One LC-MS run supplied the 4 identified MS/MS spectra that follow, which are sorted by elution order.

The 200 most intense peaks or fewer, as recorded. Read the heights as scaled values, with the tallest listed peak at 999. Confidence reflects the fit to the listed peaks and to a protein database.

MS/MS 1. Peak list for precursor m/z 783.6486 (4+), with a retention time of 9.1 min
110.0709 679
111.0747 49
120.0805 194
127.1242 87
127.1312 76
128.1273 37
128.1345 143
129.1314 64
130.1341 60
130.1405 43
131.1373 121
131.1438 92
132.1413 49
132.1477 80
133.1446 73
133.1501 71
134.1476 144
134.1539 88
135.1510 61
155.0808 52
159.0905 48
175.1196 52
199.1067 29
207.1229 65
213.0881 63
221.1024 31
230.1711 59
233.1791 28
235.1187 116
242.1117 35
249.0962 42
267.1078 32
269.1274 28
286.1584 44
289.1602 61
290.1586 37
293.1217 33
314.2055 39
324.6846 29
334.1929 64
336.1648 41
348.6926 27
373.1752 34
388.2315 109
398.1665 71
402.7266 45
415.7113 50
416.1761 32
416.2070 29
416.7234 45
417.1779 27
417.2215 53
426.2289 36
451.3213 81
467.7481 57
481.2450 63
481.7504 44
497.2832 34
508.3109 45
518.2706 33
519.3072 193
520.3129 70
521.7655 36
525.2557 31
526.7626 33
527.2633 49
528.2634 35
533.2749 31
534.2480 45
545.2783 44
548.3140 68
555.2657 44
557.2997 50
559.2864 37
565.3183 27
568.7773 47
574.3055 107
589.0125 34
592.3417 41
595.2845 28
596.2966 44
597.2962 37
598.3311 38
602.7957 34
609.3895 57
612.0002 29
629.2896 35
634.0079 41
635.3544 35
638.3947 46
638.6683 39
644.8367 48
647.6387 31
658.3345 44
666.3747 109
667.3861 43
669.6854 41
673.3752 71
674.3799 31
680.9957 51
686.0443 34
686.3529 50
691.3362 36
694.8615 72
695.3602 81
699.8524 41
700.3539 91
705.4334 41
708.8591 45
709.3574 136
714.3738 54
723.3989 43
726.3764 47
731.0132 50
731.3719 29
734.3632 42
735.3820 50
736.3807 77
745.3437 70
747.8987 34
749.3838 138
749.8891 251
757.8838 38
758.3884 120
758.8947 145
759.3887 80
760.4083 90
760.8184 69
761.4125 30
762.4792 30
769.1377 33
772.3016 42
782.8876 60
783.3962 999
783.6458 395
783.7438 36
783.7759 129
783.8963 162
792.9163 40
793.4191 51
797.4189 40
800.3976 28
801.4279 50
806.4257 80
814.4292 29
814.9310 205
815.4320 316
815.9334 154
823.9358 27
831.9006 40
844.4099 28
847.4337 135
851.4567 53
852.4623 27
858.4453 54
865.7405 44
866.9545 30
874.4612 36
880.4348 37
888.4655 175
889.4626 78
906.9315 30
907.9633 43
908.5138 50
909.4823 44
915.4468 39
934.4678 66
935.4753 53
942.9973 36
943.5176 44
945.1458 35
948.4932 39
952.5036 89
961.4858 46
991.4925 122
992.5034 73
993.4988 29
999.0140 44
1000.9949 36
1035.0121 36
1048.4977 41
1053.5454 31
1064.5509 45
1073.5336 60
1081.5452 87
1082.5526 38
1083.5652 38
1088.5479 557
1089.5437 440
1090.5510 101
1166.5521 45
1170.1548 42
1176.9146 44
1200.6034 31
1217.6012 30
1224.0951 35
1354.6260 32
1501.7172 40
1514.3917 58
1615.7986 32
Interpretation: [+304.2071]-VDFGQTEPHTVLFHEPGSSSVWVGGR isolated at M+2
Confidence: confident
Modified residues: a TMTpro tag on the N-terminus; Intensity explained: 55%; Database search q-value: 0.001; Observed mass: 3130.565 Da (M+2 peak)
Assignments: 175.1196 -> y1; 289.1602 -> y3; 388.2315 -> y4; 574.3055 -> y5; 673.3752 -> y6; 760.4083 -> y7; 847.4337 -> y8; 934.4678 -> y9; 991.4925 -> y10; 1088.5479 -> y11; 1217.6012 -> y12; 1501.7172 -> y14; 907.9633 -> y17(2+); 519.3072 -> b2; 666.3747 -> b3; 723.3989 -> b4; 851.4567 -> b5; 952.5036 -> b6; 1081.5452 -> b7; 658.3345 -> b9(2+); 708.8591 -> b10(2+); 758.3884 -> b11(2+); 814.9310 -> b12(2+); 888.4655 -> b13(2+); 415.7113 -> y8-NH3(2+); 1224.0951 -> y23-NH3(2+); 699.8524 -> b10-H2O(2+); 749.3838 -> b11-H2O(2+); 806.4257 -> b12-NH3(2+); 948.4932 -> b14-NH3(2+); 1053.5454 -> a7; 155.0808 -> int PG; 207.1229 -> int PH-CO; 235.1187 -> int PH; 242.1117 -> int PGS; 249.0962 -> int HE-H2O; 267.1078 -> int HE; 314.2055 -> int TVL; 336.1648 -> int PHT; 416.1761 -> int GQTE; 497.2832 -> int VLFH; 527.2633 -> int LFHE; 548.3140 -> int PHTVL; 110.0709 -> immonium H; 120.0805 -> immonium F; 159.0905 -> immonium W; 127.1242 -> reporter; 127.1312 -> reporter; 128.1273 -> reporter; 128.1345 -> reporter; 129.1314 -> reporter; 130.1341 -> reporter; 130.1405 -> reporter; 131.1373 -> reporter; 131.1438 -> reporter; 132.1413 -> reporter; 132.1477 -> reporter; 133.1446 -> reporter; 133.1501 -> reporter; 134.1476 -> reporter; 134.1539 -> reporter; 135.1510 -> reporter; 111.0747 -> immonium H iso1; 520.3129 -> b2 iso1; 528.2634 -> int LFHE iso1; 674.3799 -> y6 iso1; 700.3539 -> b10-H2O(2+) iso1; 709.3574 -> b10(2+) iso1; 749.8891 -> b11-H2O(2+) iso1; 758.8947 -> b11(2+) iso1; 761.4125 -> y7 iso1; 815.4320 -> b12(2+) iso1; 815.9334 -> b12(2+) iso2; 852.4623 -> b5 iso1; 935.4753 -> y9 iso1; 992.5034 -> y10 iso1; 993.4988 -> y10 iso2; 1082.5526 -> b7 iso1; 1083.5652 -> b7 iso2; 1089.5437 -> y11 iso1; 1090.5510 -> y11 iso2

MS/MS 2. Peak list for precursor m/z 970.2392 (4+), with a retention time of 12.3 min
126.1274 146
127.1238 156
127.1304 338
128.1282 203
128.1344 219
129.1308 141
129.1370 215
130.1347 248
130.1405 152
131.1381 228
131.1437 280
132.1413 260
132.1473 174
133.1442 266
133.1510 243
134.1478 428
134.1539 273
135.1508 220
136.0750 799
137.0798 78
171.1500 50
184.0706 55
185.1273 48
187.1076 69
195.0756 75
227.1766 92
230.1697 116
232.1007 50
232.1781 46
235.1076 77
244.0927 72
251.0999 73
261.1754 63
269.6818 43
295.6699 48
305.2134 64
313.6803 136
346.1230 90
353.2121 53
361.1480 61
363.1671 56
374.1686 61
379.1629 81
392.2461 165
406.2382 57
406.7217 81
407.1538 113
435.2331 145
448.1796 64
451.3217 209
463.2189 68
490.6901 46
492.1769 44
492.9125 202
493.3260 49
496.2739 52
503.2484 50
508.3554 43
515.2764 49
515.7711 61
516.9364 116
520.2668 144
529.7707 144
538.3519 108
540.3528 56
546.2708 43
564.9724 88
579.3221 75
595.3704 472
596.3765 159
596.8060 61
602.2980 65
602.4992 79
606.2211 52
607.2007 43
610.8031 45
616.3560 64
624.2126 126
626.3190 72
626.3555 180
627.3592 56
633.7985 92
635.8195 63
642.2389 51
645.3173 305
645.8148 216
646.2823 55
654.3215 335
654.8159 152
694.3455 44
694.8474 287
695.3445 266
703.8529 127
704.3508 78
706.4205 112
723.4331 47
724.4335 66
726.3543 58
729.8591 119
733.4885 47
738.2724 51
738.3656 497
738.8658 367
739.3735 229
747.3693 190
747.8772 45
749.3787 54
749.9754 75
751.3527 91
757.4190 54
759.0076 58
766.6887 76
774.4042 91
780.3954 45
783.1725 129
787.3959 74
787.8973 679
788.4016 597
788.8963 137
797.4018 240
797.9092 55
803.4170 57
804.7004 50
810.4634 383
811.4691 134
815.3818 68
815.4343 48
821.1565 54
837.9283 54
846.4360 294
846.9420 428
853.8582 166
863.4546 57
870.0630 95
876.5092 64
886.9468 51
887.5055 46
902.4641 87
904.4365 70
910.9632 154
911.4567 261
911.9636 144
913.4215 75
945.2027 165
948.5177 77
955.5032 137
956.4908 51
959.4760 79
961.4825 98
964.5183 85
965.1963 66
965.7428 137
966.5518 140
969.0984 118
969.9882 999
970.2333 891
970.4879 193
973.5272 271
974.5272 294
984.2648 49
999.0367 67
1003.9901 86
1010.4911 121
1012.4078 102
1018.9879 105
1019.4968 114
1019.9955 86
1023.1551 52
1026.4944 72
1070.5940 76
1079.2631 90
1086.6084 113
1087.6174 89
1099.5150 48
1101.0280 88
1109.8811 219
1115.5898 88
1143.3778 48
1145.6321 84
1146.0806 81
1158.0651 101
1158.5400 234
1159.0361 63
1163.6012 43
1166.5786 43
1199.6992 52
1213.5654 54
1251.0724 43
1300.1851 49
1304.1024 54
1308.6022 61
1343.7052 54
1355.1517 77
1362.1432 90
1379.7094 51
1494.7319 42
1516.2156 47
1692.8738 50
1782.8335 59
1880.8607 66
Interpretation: [+304.2071]-SPHWGSTYSVSVVETDYDQYALLYSQGSK[+304.2071] isolated at M+2
Confidence: confident
Modified residues: a TMTpro tag on the N-terminus and a TMTpro tag on K29; Intensity explained: 58%; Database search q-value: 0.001; Observed mass: 3876.928 Da (M+2 peak)
Assignments: 451.3217 -> y1; 538.3519 -> y2; 269.6818 -> y2(2+); 595.3704 -> y3; 723.4331 -> y4; 810.4634 -> y5; 973.5272 -> y6; 1086.6084 -> y7; 1199.6992 -> y8; 392.2461 -> b1; 626.3555 -> b3; 313.6803 -> b3(2+); 406.7217 -> b4(2+); 435.2331 -> b5(2+); 956.4908 -> b6; 610.8031 -> b8(2+); 654.3215 -> b9(2+); 703.8529 -> b10(2+); 747.3693 -> b11(2+); 846.4360 -> b13(2+); 910.9632 -> b14(2+); 961.4825 -> b15(2+); 1018.9879 -> b16(2+); 353.2121 -> y4-H2O(2+); 520.2668 -> b7-H2O(2+); 645.3173 -> b9-H2O(2+); 694.8474 -> b10-H2O(2+); 738.3656 -> b11-H2O(2+); 787.8973 -> b12-H2O(2+); 1213.5654 -> b19-NH3(2+); 185.1273 -> int AL; 187.1076 -> int SV; 227.1766 -> int LL; 235.1076 -> int YA; 244.0927 -> int DQ; 251.0999 -> int YS; 346.1230 -> int ETD; 361.1480 -> int YSQ-H2O; 363.1671 -> int QYA; 379.1629 -> int YSQ; 407.1538 -> int YDQ; 136.0750 -> immonium Y; 305.2134 -> tag ion; 126.1274 -> reporter; 127.1238 -> reporter; 127.1304 -> reporter; 128.1282 -> reporter; 128.1344 -> reporter; 129.1308 -> reporter; 129.1370 -> reporter; 130.1347 -> reporter; 130.1405 -> reporter; 131.1381 -> reporter; 131.1437 -> reporter; 132.1413 -> reporter; 132.1473 -> reporter; 133.1442 -> reporter; 133.1510 -> reporter; 134.1478 -> reporter; 134.1539 -> reporter; 135.1508 -> reporter; 137.0798 -> immonium Y iso1; 596.3765 -> y3 iso1; 627.3592 -> b3 iso1; 645.8148 -> b9-H2O(2+) iso1; 695.3445 -> b10-H2O(2+) iso1; 704.3508 -> b10(2+) iso1; 724.4335 -> y4 iso1; 738.8658 -> b11-H2O(2+) iso1; 739.3735 -> b11-H2O(2+) iso2; 747.8772 -> b11(2+) iso1; 788.4016 -> b12-H2O(2+) iso1; 788.8963 -> b12-H2O(2+) iso2; 811.4691 -> y5 iso1; 846.9420 -> b13(2+) iso1; 911.4567 -> b14(2+) iso1; 911.9636 -> b14(2+) iso2; 974.5272 -> y6 iso1; 1019.4968 -> b16(2+) iso1; 1019.9955 -> b16(2+) iso2; 1087.6174 -> y7 iso1

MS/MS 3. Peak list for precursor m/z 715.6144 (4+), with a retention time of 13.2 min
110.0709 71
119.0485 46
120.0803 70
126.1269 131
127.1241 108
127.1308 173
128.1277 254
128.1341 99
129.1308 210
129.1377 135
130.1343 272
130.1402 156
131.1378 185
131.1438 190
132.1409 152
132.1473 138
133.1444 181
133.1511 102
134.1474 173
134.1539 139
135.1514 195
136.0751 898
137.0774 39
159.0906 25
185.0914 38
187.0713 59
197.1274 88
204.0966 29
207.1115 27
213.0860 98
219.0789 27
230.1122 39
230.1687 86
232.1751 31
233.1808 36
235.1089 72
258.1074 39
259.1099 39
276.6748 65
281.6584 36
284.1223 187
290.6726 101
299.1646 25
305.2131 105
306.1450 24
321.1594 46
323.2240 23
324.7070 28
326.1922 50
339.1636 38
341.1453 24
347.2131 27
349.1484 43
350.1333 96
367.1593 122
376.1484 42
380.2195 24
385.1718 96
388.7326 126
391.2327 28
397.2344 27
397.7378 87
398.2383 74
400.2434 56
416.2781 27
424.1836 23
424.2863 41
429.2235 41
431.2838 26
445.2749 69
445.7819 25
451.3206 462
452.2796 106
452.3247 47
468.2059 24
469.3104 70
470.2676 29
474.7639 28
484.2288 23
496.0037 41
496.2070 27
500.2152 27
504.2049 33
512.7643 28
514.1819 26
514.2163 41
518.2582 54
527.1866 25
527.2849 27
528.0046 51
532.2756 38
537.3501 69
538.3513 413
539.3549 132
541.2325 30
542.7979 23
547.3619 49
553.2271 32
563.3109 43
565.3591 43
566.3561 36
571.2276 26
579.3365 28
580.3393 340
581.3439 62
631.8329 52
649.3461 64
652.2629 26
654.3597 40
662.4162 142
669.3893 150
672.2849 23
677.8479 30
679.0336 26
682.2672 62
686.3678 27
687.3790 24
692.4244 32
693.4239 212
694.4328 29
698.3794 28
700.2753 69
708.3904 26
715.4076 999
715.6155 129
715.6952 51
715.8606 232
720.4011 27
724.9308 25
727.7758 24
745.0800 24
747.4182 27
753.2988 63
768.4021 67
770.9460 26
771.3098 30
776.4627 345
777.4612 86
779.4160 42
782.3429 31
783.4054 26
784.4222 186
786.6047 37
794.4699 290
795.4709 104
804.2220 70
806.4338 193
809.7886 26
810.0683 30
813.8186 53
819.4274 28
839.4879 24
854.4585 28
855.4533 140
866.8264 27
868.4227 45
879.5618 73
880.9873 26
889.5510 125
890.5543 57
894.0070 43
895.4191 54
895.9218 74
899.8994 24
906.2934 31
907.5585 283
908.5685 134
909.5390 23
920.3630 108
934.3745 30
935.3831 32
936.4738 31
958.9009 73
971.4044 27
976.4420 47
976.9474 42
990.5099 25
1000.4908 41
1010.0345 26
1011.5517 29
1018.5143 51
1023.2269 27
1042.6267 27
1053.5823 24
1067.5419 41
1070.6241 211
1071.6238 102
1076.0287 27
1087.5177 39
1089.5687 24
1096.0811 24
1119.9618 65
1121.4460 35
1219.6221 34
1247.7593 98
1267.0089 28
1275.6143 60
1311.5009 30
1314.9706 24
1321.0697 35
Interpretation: [+304.2071]-FQLTLYPDATEGEAYADMSK[+304.2071] isolated at M+1
Confidence: confident
Modified residues: a TMTpro tag on the N-terminus and a TMTpro tag on K20; Intensity explained: 58%; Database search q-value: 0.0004; Observed mass: 2858.428 Da (M+1 peak)
Assignments: 451.3206 -> y1; 538.3513 -> y2; 669.3893 -> y3; 784.4222 -> y4; 855.4533 -> y5; 1018.5143 -> y6; 1275.6143 -> y9; 976.4420 -> y15(2+); 452.2796 -> b1; 580.3393 -> b2; 693.4239 -> b3; 794.4699 -> b4; 907.5585 -> b5; 1070.6241 -> b6; 326.1922 -> y3-H2O(2+); 563.3109 -> b2-NH3; 776.4627 -> b4-H2O; 889.5510 -> b5-H2O; 1053.5823 -> b6-NH3; 424.2863 -> a1; 879.5618 -> a5; 1042.6267 -> a6; 185.0914 -> int PD-CO; 187.0713 -> int DA; 207.1115 -> int AY-CO; 213.0860 -> int PD; 219.0789 -> int MS; 235.1089 -> int AY; 258.1074 -> int GEA; 284.1223 -> int PDA; 306.1450 -> int AYA; 350.1333 -> int YAD; 376.1484 -> int YPD; 385.1718 -> int PDAT; 514.2163 -> int PDATE; 120.0803 -> immonium F; 136.0751 -> immonium Y; 305.2131 -> tag ion; 126.1269 -> reporter; 127.1241 -> reporter; 127.1308 -> reporter; 128.1277 -> reporter; 128.1341 -> reporter; 129.1308 -> reporter; 129.1377 -> reporter; 130.1343 -> reporter; 130.1402 -> reporter; 131.1378 -> reporter; 131.1438 -> reporter; 132.1409 -> reporter; 132.1473 -> reporter; 133.1444 -> reporter; 133.1511 -> reporter; 134.1474 -> reporter; 134.1539 -> reporter; 135.1514 -> reporter; 137.0774 -> immonium Y iso1; 452.3247 -> y1 iso1; 539.3549 -> y2 iso1; 581.3439 -> b2 iso1; 694.4328 -> b3 iso1; 777.4612 -> b4-H2O iso1; 795.4709 -> b4 iso1; 890.5543 -> b5-H2O iso1; 908.5685 -> b5 iso1; 976.9474 -> y15(2+) iso1; 1071.6238 -> b6 iso1

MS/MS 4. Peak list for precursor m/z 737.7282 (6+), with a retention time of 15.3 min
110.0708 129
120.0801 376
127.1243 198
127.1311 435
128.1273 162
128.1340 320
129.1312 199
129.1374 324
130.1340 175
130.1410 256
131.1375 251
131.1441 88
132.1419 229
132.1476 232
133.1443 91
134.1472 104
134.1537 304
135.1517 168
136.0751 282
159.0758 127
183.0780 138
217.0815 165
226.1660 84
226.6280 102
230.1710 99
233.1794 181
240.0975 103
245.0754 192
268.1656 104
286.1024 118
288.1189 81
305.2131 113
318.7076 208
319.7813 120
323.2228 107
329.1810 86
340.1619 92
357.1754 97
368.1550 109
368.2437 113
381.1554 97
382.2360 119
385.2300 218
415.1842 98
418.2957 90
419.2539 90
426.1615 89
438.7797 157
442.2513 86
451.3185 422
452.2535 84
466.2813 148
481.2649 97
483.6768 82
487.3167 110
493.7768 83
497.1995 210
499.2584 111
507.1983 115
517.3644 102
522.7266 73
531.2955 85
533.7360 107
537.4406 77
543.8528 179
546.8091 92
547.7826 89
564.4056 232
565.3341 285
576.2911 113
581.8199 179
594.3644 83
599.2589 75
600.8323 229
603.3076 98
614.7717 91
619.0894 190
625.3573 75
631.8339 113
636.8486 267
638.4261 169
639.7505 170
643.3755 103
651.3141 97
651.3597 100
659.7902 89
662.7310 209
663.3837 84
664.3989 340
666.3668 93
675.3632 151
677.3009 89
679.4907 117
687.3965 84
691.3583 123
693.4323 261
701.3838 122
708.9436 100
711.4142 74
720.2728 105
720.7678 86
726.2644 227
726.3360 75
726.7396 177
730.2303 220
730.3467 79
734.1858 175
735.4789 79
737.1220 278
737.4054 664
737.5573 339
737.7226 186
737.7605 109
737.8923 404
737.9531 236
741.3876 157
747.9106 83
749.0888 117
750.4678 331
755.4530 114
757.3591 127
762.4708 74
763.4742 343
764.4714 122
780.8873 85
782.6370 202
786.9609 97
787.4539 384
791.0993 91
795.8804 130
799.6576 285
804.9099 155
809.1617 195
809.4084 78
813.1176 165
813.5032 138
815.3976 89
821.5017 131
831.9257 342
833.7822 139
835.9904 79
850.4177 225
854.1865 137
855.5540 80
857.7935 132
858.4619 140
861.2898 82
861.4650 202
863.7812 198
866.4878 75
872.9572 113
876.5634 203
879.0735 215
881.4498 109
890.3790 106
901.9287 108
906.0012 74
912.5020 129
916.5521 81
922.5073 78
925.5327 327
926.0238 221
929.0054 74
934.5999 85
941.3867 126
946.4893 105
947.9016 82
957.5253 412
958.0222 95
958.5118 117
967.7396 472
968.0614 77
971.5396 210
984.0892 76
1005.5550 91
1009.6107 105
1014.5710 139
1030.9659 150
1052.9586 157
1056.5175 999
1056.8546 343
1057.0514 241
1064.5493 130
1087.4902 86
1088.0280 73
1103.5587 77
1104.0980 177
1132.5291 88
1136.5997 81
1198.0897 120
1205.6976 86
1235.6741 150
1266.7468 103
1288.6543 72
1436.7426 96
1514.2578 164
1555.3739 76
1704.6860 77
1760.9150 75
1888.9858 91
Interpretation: [+304.2071]-M[+15.9949]LVVLLQANRDPDAGIDEAQVEQDAQALFQAGELK[+304.2071] isolated at M+1
Confidence: fairly confident
Modified residues: a TMTpro tag on the N-terminus, oxidation on M1 and a TMTpro tag on K35; Intensity explained: 29%; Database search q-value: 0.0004; Observed mass: 4420.326 Da (M+1 peak)
Assignments: 451.3185 -> y1; 226.1660 -> y1(2+); 564.4056 -> y2; 750.4678 -> y4; 821.5017 -> y5; 452.2535 -> b1; 565.3341 -> b2; 664.3989 -> b3; 763.4742 -> b4; 876.5634 -> b5; 787.4539 -> b11(2+); 835.9904 -> b12(2+); 929.0054 -> b14(2+); 957.5253 -> b15(2+); 466.2813 -> y6-H2O(2+); 1005.5550 -> b16-NH3(2+); 735.4789 -> a4; 737.5573 -> precursor(6+); 357.1754 -> int QVE; 415.1842 -> int GIDE; 120.0801 -> immonium F; 305.2131 -> tag ion; 127.1243 -> reporter; 127.1311 -> reporter; 128.1273 -> reporter; 128.1340 -> reporter; 129.1312 -> reporter; 129.1374 -> reporter; 130.1340 -> reporter; 130.1410 -> reporter; 131.1375 -> reporter; 131.1441 -> reporter; 132.1419 -> reporter; 132.1476 -> reporter; 133.1443 -> reporter; 134.1472 -> reporter; 134.1537 -> reporter; 135.1517 -> reporter; 737.7226 -> precursor(6+) iso1; 737.8923 -> precursor(6+) iso2; 764.4714 -> b4 iso1; 958.0222 -> b15(2+) iso1

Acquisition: The sample analysed here came from Homo sapiens. Experimental condition: run type: fraction series; material: spinal cord tissue; extract: high-pH reversed-phase peptide fraction; fraction: 86. Digestion was done with trypsin. MS/MS on Orbitrap Astral, fragmentation by HCD.